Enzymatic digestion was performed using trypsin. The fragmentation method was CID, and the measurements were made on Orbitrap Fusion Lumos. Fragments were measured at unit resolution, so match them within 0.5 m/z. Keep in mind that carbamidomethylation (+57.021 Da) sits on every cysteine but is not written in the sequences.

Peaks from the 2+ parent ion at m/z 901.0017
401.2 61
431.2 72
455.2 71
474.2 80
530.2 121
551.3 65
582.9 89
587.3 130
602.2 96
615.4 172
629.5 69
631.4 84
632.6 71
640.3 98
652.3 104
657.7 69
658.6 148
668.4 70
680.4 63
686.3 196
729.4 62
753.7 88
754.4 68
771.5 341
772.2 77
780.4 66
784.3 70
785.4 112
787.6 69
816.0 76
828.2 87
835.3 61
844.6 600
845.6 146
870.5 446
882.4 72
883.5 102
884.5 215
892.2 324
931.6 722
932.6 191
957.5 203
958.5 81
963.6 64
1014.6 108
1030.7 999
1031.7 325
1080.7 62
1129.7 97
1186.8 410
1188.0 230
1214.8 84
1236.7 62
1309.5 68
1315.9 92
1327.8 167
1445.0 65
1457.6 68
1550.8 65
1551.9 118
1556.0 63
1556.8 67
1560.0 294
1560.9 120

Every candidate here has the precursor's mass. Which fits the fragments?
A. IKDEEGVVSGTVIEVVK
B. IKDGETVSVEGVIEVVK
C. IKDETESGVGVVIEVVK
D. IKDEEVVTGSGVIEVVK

A fits best.

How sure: 0.99
Fragment assignments:
- a_5 or y_5, 587.3
- b_5, 615.4
- y_13 2+, 658.6
- b_7, 771.5
- y_7, 787.6
- b_16 2+, 828.2
- y_8, 844.6
- y_8 iso1, 845.6
- b_8, 870.5
- parent-H2O 2+, 892.2
- y_9, 931.6
- y_9 iso1, 932.6
- b_9, 957.5
- b_9 iso1, 958.5
- b_10, 1014.6
- y_10, 1030.7
- y_10 iso1, 1031.7
- y_11, 1129.7
- y_12, 1186.8
- y_12 iso1, 1188.0
- b_12, 1214.8
- y_13, 1315.9
- b_13, 1327.8
- y_14, 1445.0
- b_15, 1556.0
- y_15, 1560.0
- y_15 iso1, 1560.9